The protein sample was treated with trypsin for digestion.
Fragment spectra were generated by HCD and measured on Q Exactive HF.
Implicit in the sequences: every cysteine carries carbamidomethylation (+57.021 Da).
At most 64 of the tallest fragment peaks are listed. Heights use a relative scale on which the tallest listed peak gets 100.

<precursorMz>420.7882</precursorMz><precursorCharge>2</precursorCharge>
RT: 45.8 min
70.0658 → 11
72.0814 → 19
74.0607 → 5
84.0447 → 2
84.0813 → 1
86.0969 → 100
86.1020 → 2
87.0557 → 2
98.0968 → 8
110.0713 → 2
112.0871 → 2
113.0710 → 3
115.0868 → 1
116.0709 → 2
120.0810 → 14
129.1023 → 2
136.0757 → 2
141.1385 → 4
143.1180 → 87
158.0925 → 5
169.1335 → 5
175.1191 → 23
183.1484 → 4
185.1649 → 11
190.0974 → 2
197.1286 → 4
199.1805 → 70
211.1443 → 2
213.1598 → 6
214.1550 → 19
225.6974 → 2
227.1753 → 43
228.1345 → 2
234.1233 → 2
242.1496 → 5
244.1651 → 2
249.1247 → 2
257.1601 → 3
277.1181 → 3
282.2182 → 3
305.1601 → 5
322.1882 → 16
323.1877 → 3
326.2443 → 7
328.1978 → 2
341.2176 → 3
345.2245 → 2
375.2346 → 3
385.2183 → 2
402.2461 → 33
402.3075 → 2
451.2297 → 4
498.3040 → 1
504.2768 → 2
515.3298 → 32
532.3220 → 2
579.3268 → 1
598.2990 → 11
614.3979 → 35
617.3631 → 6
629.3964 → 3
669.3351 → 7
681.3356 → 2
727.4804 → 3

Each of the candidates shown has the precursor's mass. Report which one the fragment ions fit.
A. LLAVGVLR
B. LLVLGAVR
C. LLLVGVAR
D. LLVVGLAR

B, sequence LLVLGAVR. Matches among the b and y ions: 4 for A, 8 for B, 6 for C and 6 for D.

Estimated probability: 99%
Peak labels:
imm(V)	72.0814
imm(L/I)	86.0969
imm(R-NH3)	112.0871
y1-NH3	158.0925
y1	175.1191
int. LV-CO	185.1649
a2	199.1805
int. LV	213.1598
b2	227.1753
int. GAV	228.1345
int. LGA	242.1496
y2-NH3	257.1601
b3	326.2443
y3-NH3	328.1978
int. VLGA	341.2176
y3	345.2245
y4-NH3	385.2183
y4	402.2461
y5-NH3	498.3040
y5	515.3298
y6	614.3979
y7	727.4804